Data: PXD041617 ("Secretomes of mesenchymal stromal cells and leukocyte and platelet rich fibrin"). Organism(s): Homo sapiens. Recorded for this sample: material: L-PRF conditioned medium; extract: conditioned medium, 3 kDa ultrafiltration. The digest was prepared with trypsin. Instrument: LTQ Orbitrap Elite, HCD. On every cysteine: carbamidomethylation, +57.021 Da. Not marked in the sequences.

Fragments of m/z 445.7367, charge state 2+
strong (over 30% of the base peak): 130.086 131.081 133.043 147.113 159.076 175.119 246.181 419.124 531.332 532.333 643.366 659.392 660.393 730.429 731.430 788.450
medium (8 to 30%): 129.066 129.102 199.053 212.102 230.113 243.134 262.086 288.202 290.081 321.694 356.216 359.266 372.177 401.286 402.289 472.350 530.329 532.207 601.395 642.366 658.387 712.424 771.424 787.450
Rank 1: CEEILVK
Match confidence: 99%
Elemental formula: C38H67N9O13S | Theoretical neutral mass: 889.4579 Da | Error: +1.1 ppm | Protein: Filamin-A (FLNA, P21333) | Order taken from the database: none
What each peak is: 147.11 -> y1; 246.18 -> y2; 359.27 -> y3; 472.35 -> y4; 601.40 -> y5; 730.43 -> y6; 290.08 -> b2; 419.12 -> b3; 532.21 -> b4; 129.10 -> y1-H2O; 130.09 -> y1-NH3; 712.42 -> y6-H2O; 133.04 -> a1; 262.09 -> a2; 356.22 -> internal-EIL; 372.18 -> internal-EEI